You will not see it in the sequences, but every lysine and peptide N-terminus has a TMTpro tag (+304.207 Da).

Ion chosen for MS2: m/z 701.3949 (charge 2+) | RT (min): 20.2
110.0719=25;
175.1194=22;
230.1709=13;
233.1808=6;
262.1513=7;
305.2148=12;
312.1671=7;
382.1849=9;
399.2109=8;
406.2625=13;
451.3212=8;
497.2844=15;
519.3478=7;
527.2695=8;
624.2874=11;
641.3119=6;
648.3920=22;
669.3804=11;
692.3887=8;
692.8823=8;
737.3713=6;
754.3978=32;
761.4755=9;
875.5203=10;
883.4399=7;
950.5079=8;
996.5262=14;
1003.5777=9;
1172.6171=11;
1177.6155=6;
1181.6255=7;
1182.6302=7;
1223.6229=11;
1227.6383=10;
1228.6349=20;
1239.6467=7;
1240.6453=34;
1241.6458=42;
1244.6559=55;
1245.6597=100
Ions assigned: y(1) (175.1194) | y(2) (262.1513) | y(3) (399.2109) | y(4) (527.2695) | y(5) (641.3119) | y(6) (754.3978) | y(7) (883.4399) | y(8) (996.5262) | b(1) (406.2625) | b(2) (519.3478) | b(3) (648.3920) | b(4) (761.4755) | b(5) (875.5203) | b(6) (1003.5777) | y(3)-NH3 (382.1849) | y(5)-NH3 (624.2874) | y(6)-NH3 (737.3713) | parent-H2O^2 (692.3887) | parent-NH3^2 (692.8823) | immonium H (110.0719) | cleaved tag (305.2148)
Best hit: TLELNQHSR [very high]
Modified residues: only the fixed ones; Theoretical neutral mass: 1400.7697 Da; Error: +4.0 ppm; Intensity explained: 40%; Bonds covered: 8 of 8; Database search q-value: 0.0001; Source protein: Acetyl-CoA carboxylase 1 (Acaca, Q5SWU9); Organism: Mus musculus; Neutral mass: 1400.775 Da; Order taken from the database: none

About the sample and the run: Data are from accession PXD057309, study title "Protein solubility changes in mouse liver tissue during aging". The sample analysed here came from Mus musculus. Conditions of this sample: run type: fraction series; material: liver; fraction: 31. The enzyme used for digestion was trypsin. Mass spectrometer: Orbitrap Exploris 480. Fragmentation method: HCD.